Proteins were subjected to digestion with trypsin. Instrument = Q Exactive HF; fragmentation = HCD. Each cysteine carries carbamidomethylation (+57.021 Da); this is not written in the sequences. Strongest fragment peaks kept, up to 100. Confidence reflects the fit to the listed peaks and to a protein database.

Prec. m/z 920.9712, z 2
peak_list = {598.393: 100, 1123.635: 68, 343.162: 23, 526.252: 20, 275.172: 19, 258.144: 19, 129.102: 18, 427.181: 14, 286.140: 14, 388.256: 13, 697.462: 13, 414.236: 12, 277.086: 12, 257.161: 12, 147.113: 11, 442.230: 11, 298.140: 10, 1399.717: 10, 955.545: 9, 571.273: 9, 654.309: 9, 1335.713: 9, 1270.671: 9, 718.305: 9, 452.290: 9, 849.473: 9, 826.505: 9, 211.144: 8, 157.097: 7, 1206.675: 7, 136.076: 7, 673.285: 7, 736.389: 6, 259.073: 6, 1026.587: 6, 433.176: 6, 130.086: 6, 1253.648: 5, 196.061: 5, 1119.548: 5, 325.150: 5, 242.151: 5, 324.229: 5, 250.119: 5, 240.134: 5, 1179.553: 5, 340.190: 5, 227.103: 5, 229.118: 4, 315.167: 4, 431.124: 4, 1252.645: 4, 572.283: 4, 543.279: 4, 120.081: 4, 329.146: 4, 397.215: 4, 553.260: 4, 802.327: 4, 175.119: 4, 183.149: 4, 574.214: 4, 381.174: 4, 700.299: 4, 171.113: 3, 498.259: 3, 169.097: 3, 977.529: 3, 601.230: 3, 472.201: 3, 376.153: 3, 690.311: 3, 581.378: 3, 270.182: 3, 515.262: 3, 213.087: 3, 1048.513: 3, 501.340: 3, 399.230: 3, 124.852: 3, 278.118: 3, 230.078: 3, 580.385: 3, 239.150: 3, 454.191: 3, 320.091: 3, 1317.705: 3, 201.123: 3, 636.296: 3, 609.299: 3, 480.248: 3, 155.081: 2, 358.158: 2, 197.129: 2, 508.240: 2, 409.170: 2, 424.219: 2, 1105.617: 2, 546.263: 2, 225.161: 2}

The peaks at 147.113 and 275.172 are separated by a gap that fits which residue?
The gap is 128.059, which matches glutamine (Q), residue mass 128.059.

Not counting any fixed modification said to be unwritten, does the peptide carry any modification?
Yes. On the peptide: oxidation on M7.

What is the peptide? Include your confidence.
GDLGVEM[Oxidation]PAEEVPLIQK (prob. 0.99)

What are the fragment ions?
147.11: y1, 275.17: y2, 388.26: y3, 501.34: y4, 598.39: y5, 697.46: y6, 826.51: y7, 955.55: y8, 1026.59: y9, 1123.64: y10, 1270.67: y11, 1399.72: y12, 286.14: b3, 343.16: b4, 442.23: b5, 571.27: b6, 718.31: b7, 129.10: y1-H2O, 130.09: y1-NH3, 257.16: y2-H2O, 1105.62: y10-H2O, 1206.68: y11-CH4SO, 1253.65: y11-NH3, 1335.71: y12-CH4SO, 325.15: b4-H2O, 424.22: b5-H2O, 553.26: b6-H2O, 654.31: b7-CH4SO, 700.30: b7-H2O, 1179.55: b12-CH4SO, 258.14: a3, 315.17: a4, 414.24: a5, 543.28: a6, 690.31: a7, 157.10: internal GV, 169.10: internal PA, 171.11: internal LG, 183.15: internal PL-CO, 197.13: internal VP, 201.12: internal DL-CO, 211.14: internal PL, 229.12: internal DL, 242.15: internal IQ, 259.07: internal EM[Oxidation]-H2O, 270.18: internal LGV, 277.09: internal EM[Oxidation], 298.14: internal PAE, 324.23: internal PLI, 358.16: internal EEV, 376.15: internal VEM[Oxidation], 427.18: internal PAEE, 433.18: internal GVEM[Oxidation], 452.29: internal PLIQ, 526.25: internal PAEEV

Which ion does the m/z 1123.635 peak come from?
mz=1123.635; ion=y10; description=the last 10 residues (PAEEVPLIQK), charge 1+

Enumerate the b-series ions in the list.
b3, b4, b5, b6 and b7.

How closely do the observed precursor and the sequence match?
Referenced to the computed m/z of 920.9717, the error is -0.5 ppm.